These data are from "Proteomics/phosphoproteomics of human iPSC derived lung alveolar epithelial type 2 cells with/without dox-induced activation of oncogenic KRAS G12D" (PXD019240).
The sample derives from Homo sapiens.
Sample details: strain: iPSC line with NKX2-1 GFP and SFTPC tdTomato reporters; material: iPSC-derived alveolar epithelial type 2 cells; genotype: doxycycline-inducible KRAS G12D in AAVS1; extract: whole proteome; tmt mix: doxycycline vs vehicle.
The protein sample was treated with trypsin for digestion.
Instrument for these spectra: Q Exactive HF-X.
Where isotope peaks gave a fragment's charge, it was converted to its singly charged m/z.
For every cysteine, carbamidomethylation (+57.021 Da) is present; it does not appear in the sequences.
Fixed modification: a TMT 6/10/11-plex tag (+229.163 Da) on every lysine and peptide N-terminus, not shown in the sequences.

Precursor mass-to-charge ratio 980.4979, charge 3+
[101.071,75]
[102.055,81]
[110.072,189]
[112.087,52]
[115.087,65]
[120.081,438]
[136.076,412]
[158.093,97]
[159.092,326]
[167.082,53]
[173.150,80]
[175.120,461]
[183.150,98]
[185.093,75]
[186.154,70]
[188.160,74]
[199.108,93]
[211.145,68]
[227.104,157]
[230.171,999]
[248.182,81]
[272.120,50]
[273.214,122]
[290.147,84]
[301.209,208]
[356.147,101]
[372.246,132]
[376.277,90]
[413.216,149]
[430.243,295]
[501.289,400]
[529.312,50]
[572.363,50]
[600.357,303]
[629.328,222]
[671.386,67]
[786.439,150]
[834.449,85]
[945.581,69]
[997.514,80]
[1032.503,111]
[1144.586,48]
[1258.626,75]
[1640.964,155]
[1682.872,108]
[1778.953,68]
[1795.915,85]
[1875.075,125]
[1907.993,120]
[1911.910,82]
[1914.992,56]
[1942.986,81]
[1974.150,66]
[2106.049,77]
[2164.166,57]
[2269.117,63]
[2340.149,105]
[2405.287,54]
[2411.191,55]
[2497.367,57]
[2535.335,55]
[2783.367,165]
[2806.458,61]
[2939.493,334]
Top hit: AAEVWMDEYKNFYYAAVPSAR [0.99]
Chemical formula: C131[13C]8H201N29[15N]2O37S | Monoisotopic mass: 2938.4729 Da | Error: -0.4 ppm | Matched intensity: 71% | Source protein: Polypeptide N-acetylgalactosaminyltransferase 2 (GALNT2, Q10471) | Residues: 384-404 | Protein's organism: Homo sapiens | Residues whose order the peaks leave open: M6-D7, Y9-K10, P18-A20
Fragment ions:
ion	m/z
y1	175.12
y4	430.24
y5	529.31
y7	671.39
y8	834.45
y9	997.51
y10	1144.59
y11	1258.63
y13	1778.95
y14	1907.99
b1	301.21
b2	372.25
b3	501.29
b4	600.36
b5	786.44
b7	1032.50
b11	1795.92
b12	1942.99
b13	2106.05
b14	2269.12
b15	2340.15
b16	2411.19
y1-17	158.09
y4-17	413.22
a1	273.21
a4	572.36
a12	1914.99
prec	2939.49
PS-18 internal	167.08
PS internal	185.09
imm(E)	102.06
imm(R-17)	112.09
imm(F)	120.08
imm(Y)	136.08
imm(W)	159.09
cleaved tag	230.17